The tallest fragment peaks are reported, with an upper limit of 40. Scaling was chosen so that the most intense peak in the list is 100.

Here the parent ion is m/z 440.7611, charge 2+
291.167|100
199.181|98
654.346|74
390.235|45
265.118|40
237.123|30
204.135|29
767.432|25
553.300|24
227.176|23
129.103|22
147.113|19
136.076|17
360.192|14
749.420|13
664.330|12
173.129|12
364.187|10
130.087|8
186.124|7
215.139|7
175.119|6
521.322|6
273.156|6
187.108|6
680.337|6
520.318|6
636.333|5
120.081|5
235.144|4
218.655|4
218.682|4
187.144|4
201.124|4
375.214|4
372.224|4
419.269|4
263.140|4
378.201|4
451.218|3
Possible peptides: {"ILTYVSGK": "almost certain"}
Calculated mass: 879.5066 Da | Bonds covered: 7 of 7 | Measured neutral mass: 879.508 Da | Stretches of unproven order: none
Fragment annotation: 129.103 -> y1-18, 130.087 -> y1-17, 136.076 -> imm Y, 147.113 -> y1, 186.124 -> y2-18, 187.108 -> y2-17, 187.144 -> int. LT-28, 199.181 -> a2, 204.135 -> y2, 215.139 -> int. LT, 227.176 -> b2, 235.144 -> int. YV-28, 237.123 -> int. TY-28, 263.140 -> int. YV, 265.118 -> int. TY, 273.156 -> y3-18, 291.167 -> y3, 360.192 -> int. LTY-18, 364.187 -> int. TYV, 372.224 -> y4-18, 375.214 -> y7-18^2, 378.201 -> int. LTY, 390.235 -> y4, 451.218 -> int. TYVS, 553.300 -> y5, 636.333 -> y6-18, 654.346 -> y6, 749.420 -> y7-18, 767.432 -> y7

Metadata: Cleaved with trypsin. Acquisition instrument: Q Exactive.